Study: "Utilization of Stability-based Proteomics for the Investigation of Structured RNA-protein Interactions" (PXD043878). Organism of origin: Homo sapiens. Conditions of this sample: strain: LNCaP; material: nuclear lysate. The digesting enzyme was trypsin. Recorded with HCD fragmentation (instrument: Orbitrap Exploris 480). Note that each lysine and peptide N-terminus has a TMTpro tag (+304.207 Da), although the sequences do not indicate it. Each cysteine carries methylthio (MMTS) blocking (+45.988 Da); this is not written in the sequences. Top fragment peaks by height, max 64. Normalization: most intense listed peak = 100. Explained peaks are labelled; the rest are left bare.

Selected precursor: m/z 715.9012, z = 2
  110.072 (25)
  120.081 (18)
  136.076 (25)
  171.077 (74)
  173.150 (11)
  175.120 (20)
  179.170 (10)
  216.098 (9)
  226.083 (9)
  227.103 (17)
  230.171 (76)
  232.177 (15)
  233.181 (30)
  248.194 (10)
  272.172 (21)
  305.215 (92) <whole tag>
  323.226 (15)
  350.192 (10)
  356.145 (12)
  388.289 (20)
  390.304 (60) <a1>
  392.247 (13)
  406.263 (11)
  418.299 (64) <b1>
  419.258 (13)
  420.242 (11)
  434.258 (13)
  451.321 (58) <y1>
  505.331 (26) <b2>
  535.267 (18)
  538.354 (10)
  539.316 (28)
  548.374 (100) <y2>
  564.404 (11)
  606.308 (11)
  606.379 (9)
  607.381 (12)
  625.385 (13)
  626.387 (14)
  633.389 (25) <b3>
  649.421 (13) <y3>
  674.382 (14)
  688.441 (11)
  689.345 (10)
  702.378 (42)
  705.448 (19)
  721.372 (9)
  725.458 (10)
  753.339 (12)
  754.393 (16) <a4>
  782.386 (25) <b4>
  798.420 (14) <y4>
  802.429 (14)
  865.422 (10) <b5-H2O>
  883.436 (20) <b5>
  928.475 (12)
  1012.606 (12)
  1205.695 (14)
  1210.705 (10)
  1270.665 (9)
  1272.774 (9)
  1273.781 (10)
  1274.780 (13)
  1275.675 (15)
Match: ISQCTPK 0.99
Mods: only the fixed ones | Formula: C49[13C]14H109N11[15N]4O17S2 | Monoisotopic mass: 1429.7918 Da | Precursor mass error: -2.8 ppm | Share of listed intensity explained: 38% | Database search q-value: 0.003 | From protein: Malate dehydrogenase, mitochondrial (MDH2, P40926) | Termini: one end was not made by the enzyme